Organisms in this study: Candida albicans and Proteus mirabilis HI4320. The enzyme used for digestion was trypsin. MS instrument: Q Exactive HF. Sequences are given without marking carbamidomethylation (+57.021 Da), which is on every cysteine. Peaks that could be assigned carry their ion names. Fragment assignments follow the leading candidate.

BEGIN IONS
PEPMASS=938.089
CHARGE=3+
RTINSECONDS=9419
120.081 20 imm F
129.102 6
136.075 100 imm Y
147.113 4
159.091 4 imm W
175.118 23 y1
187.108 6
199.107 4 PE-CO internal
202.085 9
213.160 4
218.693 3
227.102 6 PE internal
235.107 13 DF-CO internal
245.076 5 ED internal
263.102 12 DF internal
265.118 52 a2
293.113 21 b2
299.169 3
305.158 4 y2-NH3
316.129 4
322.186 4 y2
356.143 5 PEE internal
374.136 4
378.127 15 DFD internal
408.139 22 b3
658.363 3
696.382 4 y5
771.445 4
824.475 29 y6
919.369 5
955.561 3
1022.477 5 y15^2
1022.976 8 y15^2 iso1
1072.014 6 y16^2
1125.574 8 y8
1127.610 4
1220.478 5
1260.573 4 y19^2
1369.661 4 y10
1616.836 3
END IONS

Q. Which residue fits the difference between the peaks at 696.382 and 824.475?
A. Difference 128.093, in line with lysine (K) (residue mass 128.095).

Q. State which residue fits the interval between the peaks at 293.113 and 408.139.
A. The match is aspartate (D): gap 115.026, residue mass 115.027.

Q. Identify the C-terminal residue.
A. Arginine, written R.

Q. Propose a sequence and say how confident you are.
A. YEDFDVPEEYREDWDKFNLFR (high)